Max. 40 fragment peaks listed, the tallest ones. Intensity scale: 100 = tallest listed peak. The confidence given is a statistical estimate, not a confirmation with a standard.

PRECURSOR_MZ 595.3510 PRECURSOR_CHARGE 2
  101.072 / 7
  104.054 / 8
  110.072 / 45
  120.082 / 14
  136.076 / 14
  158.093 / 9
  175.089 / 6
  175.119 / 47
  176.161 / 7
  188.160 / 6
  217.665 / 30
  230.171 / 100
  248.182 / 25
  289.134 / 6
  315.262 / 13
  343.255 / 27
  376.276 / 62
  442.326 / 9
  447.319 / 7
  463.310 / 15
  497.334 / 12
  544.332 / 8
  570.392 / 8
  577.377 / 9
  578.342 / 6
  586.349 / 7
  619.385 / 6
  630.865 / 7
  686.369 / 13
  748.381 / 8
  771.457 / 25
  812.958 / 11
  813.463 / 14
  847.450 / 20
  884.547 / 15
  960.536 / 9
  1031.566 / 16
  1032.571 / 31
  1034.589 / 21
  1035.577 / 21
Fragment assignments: 101.072 is Imm-Q; 104.054 is Imm-M; 158.093 is y_1-NH3; 175.119 is y_1; 230.171 is tag ion; 289.134 is y_2-NH3; 315.262 is a_1; 343.255 is b_1; 442.326 is b_2; 570.392 is b_3; 586.349 is precursor-H2O^2; 748.381 is y_6; 771.457 is b_5; 847.450 is y_7; 884.547 is b_6
Sequences that fit:
- [TMT6plex]-LVQSNLMR 0.99
Mods: a TMT 6/10/11-plex tag on the N-terminus; Chemical formula: C48[13C]4H93N14[15N]O14S; Precursor error: +1.9 ppm; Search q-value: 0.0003; Measured neutral mass: 1188.687 Da

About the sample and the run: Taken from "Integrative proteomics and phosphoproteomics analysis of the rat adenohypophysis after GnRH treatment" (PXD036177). The sample comes from Rattus norvegicus. Conditions of this sample: material: adenohypophysis; multiplexed conditions: negative control and GnRH (gonadorelin) treated. Protein digestion was performed with trypsin. The spectra come from Q Exactive HF, and fragmentation was by HCD.